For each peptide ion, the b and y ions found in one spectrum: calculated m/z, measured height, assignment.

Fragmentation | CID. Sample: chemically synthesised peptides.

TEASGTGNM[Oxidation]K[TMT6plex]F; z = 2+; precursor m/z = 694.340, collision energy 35
231.098; 8 b2
302.135; 7 b3
389.167; 8 b4
421.226; 1 y5++
446.188; 2 b5
471.749; 6 y6++
500.260; 10 y7++
523.344; 25 y2
543.776; 46 y8++
547.236; 13 b6
579.295; 100 y9++
604.257; 3 b7
611.800; 32 b10++
643.816; 6 y10++
670.380; 16 y3
718.300; 3 b8
784.422; 18 y4
841.444; 56 y5
865.336; 5 b9
942.492; 21 y6
999.513; 34 y7
1086.545; 16 y8
1157.582; 8 y9

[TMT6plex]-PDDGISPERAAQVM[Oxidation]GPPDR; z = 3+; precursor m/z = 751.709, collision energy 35
442.250; 43 b2
557.277; 100 b3
598.809; 14 b9++
607.309; 14 y11++
720.357; 14 y13++
733.875; 29 b12++
783.410; 14 b13++
814.414; 14 b6
848.925; 71 y16++
885.438; 14 b15++
906.439; 43 y17++
1040.510; 86 b8